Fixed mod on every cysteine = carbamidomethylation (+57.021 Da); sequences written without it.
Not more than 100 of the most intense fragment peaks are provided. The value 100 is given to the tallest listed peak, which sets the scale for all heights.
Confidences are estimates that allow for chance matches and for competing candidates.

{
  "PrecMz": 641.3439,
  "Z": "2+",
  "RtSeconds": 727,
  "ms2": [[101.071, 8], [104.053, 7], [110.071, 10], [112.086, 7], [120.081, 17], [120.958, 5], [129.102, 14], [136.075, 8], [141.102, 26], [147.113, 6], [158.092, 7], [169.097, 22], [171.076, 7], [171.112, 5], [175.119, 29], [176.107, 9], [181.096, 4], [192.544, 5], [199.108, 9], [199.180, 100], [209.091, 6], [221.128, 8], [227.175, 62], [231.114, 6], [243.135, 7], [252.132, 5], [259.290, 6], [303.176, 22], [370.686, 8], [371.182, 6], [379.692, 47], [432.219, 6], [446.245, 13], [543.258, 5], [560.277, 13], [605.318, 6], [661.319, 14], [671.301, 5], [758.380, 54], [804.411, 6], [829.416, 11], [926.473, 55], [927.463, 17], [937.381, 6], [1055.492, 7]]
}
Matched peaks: [(175.119, "y(1) +R"), (303.176, "y(2) +Q"), (432.219, "y(3) +E"), (560.277, "y(4) +Q"), (661.319, "y(5) +T"), (758.380, "y(6) +P"), (379.692, "y(6)^2"), (829.416, "y(7) +A"), (926.473, "y(8) +P"), (227.175, "b(2) +LL"), (158.092, "y(1)-NH3"), (370.686, "y(6)-H2O^2"), (371.182, "y(6)-NH3^2"), (199.180, "a(2)"), (141.102, "PA-CO internal"), (169.097, "PA internal"), (171.112, "PT-CO internal"), (181.096, "PT-H2O internal"), (199.108, "PT internal"), (243.135, "LE internal"), (101.071, "Imm-Q"), (112.086, "Imm-R-NH3")]
Candidate: LLEPAPTQEQR
Est. probability: 0.99
Runners-up: none
Formula: C55H92N16O19 | Error: +0.6 ppm | Bonds covered: 9 of 10 | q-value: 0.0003 | Precursor neutral mass: 1280.673 Da | Order not fixed by the main ion series: none

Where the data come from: The digesting enzyme was trypsin. Mass spectrometer: Q Exactive. Fragmentation method: HCD.